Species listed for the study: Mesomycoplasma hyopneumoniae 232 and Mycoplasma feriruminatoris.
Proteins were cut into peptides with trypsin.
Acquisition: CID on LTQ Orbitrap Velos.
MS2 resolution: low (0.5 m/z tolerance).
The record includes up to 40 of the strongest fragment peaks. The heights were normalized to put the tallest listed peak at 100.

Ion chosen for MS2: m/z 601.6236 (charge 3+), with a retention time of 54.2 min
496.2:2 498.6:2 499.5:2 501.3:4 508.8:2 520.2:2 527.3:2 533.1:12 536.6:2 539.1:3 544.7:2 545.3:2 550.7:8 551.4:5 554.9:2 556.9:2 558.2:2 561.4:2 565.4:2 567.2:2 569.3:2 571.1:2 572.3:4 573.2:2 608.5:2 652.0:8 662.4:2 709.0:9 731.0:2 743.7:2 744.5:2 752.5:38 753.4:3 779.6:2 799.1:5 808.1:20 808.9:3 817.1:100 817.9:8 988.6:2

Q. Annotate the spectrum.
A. y9++ = 550.7, y10++ +D = 608.5, y11++ +S = 652.0, y12++ +N = 709.0, y13++ +S = 752.5, y14++ +E = 817.1, b14++ = 779.6, y14-H2O++ = 808.1

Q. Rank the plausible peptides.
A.
#1 AVESNSDVHDQIDFVK (0.99)